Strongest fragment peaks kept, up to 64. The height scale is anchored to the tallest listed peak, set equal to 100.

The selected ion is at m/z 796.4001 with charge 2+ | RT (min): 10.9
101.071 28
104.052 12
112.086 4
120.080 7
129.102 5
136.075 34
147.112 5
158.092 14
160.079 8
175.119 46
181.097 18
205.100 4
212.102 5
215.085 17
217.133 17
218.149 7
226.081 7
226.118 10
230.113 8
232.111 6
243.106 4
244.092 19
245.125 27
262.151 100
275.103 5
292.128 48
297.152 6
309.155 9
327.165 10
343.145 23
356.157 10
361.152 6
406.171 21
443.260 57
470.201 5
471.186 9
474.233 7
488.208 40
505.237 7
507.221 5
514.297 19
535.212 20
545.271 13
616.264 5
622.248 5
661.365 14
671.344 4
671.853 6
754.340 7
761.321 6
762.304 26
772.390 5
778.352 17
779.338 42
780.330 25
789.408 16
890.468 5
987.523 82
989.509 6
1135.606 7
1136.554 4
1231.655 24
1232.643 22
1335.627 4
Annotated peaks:
101.071,immonium Q
104.052,immonium M
120.080,immonium F
129.102,y1-H2O
147.112,y1
205.100,a2
215.085,b2-H2O
218.149,y2
297.152,internal APQ
309.155,internal TQP-H2O
327.165,internal TQP
343.145,b3-H2O
361.152,b3
443.260,y4
474.233,internal TQPF
514.297,y5
545.271,internal PTQFA
661.365,y6
671.344,y12-H2O^2
772.390,y7-NH3
890.468,y8
987.523,y9
Top candidate: MTQPFPTQFAPQAK
Certainty: 99%
Close rivals: none close
Mods: none; Molecular formula: C73H110N18O20S; Calculated mass: 1590.7864 Da; Precursor mass error: -0.5 ppm; Explained intensity: 32%; Cleavages seen: 8 of 13; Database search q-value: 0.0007; Measured neutral mass: 1590.786 Da

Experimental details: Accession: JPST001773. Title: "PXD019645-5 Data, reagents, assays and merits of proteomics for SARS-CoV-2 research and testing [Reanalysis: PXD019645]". The digest was prepared with trypsin. Mass spectrometer: Orbitrap Fusion Lumos.